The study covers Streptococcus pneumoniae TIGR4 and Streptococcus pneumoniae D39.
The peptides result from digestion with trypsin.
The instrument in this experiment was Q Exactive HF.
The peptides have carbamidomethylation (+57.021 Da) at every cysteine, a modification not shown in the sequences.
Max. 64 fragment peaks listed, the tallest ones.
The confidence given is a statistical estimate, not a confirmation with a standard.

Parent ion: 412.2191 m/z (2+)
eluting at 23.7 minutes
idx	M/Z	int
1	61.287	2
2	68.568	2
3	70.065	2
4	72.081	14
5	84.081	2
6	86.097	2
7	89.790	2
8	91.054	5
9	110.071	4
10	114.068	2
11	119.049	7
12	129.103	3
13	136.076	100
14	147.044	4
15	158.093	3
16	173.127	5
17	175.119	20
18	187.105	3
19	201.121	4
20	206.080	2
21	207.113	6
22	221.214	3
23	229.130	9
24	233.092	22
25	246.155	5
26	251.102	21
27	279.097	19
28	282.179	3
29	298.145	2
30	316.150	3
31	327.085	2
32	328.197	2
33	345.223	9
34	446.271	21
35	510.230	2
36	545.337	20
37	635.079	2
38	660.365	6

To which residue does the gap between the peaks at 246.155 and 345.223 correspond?
The observed gap, 99.068, agrees with the residue mass of valine (V), 99.068.

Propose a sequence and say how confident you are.
1) YDVTVAR (99%)

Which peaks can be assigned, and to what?
m/z 72.08: imm. V
m/z 136.08: imm. Y
m/z 158.09: y1-NH3
m/z 173.13: VT-CO internal
m/z 175.12: y1
m/z 201.12: VT internal
m/z 229.13: y2-NH3
m/z 246.16: y2
m/z 251.10: a2
m/z 279.10: b2
m/z 316.15: DVT internal
m/z 328.20: y3-NH3
m/z 345.22: y3
m/z 446.27: y4
m/z 545.34: y5
m/z 660.37: y6

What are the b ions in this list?
b2.

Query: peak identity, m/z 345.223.
At m/z 345.223 the ion is y3, which denotes the last 3 residues (VAR), charge 1+.